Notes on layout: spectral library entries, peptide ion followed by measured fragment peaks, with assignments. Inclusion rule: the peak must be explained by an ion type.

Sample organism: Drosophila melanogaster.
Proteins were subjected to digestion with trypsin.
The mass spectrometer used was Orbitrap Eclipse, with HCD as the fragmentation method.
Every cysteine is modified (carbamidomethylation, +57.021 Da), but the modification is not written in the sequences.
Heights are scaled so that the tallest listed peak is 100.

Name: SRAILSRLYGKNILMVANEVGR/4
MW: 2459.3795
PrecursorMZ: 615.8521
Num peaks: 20
173.1283 10 internal-LS-CO
175.1189 11 y1
201.1232 9 internal-LS
232.1403 8 y2
331.2089 15 y3
453.9338 8 b12+++
460.2515 12 y4
491.6289 13 b13+++
559.3300 8 b10++
574.2947 50 y5
623.3752 29 b11++
645.3317 98 y6
671.8881 11 b12-NH3++
680.3969 35 b12++
736.9384 32 b13++
744.4000 80 y7
793.4797 17 b14++
859.0005 16 b15++
875.4399 100 y8
988.5244 23 y9
Certainty: very high, 99%